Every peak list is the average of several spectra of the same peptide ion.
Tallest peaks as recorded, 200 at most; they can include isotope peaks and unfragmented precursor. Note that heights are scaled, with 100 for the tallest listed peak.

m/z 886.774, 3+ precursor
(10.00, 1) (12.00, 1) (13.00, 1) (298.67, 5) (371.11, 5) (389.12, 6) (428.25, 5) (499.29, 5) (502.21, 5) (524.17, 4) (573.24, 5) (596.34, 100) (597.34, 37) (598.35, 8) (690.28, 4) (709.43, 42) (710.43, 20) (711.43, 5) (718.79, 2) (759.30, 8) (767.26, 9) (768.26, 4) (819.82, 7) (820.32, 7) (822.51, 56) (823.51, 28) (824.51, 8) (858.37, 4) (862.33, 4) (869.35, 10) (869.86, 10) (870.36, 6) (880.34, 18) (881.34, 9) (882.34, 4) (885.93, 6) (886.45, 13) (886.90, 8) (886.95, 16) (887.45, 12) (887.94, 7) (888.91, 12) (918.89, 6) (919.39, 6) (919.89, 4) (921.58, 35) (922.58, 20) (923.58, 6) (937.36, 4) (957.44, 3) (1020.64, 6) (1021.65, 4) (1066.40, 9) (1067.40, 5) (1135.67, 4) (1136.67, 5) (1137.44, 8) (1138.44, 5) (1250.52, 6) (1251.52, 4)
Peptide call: GFM[+15.9949]GDDQLGEALEGSDVVIIPAGVPR
Reliability: high
Modifications: oxidation on M3
Elemental formula: C115H184N30O40S
Theoretical neutral mass: 2657.3007 Da
Intensity explained: 75%
Backbone bonds with an ion: 15 of 25
Assignments: y4 at 428.25, y5 +A at 499.29, y6 +P at 596.34, y6++ at 298.67, y7 +I at 709.43, y8 +I at 822.51, y9 +V at 921.58, y10 +V at 1020.64, y11 +D at 1135.67, b5 at 524.17, b7 +DQ at 767.26, b8 +L at 880.34, b9 +G at 937.36, b10 +E at 1066.40, b11 +A at 1137.44, b12 +L at 1250.52, b8-H2O at 862.33, int. EGSD at 389.12, y6 isotope at 597.34, y6 2nd isotope at 598.35, y7 isotope at 710.43, y7 2nd isotope at 711.43, b7 isotope at 768.26, y8 isotope at 823.51, y8 2nd isotope at 824.51, b8 isotope at 881.34, b8 2nd isotope at 882.34, y9 isotope at 922.58, y9 2nd isotope at 923.58, y10 isotope at 1021.65, b10 isotope at 1067.40, y11 isotope at 1136.67, b11 isotope at 1138.44, b12 isotope at 1251.52

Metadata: Sample from Zea mays. Precursor fragmentation: CID.